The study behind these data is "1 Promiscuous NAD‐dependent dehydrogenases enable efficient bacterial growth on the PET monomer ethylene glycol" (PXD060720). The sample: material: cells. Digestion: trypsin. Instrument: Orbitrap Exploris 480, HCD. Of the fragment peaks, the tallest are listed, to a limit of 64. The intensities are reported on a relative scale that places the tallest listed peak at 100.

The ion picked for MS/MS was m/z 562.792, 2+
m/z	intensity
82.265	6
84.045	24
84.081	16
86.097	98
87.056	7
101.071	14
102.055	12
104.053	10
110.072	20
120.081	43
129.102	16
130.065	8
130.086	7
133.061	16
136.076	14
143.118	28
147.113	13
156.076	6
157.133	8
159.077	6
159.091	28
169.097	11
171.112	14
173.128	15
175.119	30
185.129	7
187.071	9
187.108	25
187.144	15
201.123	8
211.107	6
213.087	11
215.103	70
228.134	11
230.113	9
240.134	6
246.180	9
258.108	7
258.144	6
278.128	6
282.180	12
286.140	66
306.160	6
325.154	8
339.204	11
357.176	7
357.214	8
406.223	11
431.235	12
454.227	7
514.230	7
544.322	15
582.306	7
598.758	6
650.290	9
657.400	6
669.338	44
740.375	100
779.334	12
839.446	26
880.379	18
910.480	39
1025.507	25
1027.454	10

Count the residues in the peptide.
It has 10 residues.

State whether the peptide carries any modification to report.
No, none to report.

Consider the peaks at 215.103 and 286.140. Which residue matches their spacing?
It works out to 71.037, which fits alanine (A) (residue mass 71.037).

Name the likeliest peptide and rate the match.
#1 VDAVASMLYR 0.99

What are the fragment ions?
86.097 imm(L/I); 104.053 imm(M); 136.076 imm(Y); 143.118 internal-AV-CO; 159.077 internal-AS; 171.112 internal-AV; 175.119 y1; 187.071 internal-DA; 187.108 a2; 215.103 b2; 258.144 a3; 286.140 b3; 357.176 internal-DAVA; 582.306 y4; 669.338 y5; 740.375 y6; 839.446 y7; 910.480 y8; 1025.507 y9

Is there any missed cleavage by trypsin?
The peptide contains none.

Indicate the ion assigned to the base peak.
The peak at m/z 740.375 is assigned to y6, which represents the last 6 residues (ASMLYR), charge 1+.

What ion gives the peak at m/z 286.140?
m/z 286.140 is assigned as b3, that is, the first 3 residues (VDA), charge 1+.

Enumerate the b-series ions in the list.
b2 and b3.